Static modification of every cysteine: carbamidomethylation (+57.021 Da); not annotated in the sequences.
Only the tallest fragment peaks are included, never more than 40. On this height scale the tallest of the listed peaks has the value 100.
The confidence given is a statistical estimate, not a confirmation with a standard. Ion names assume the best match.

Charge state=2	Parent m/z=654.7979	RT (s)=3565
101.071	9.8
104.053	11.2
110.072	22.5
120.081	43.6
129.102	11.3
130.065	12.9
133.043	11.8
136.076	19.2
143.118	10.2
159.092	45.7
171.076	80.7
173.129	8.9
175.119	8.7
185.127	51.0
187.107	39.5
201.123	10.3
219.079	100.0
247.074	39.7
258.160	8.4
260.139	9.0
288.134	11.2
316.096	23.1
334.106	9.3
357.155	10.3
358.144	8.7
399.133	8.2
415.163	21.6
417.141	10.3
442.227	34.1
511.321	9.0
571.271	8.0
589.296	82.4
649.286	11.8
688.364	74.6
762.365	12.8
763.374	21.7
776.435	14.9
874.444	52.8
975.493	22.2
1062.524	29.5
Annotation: immonium M = 104.053, immonium F = 120.081, immonium W = 159.092, y1 = 185.127, a2 = 219.079, b2 = 247.074, TW-CO internal = 260.139, TW internal = 288.134, b3-H2O = 316.096, b3 = 334.106, b4-H2O = 417.141, y4 = 442.227, y5 = 589.296, y6 = 688.364, y7 = 874.444, y8 = 975.493, y9 = 1062.524
Possible peptides: {"DMSTWVFGAER(+10)": "high, 99%"}
Chemical formula: C51[13C]6H83N11[15N]4O18S; Backbone bonds with an ion: 7 of 10; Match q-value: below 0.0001; Precursor neutral mass: 1307.581 Da; Order not fixed by the main ion series: D1-M2, G8-E10

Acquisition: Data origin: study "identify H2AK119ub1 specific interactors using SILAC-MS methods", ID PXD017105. Taxon: Homo sapiens. The proteins had been digested by trypsin. The fragmentation method was HCD, and the measurements were made on Q Exactive.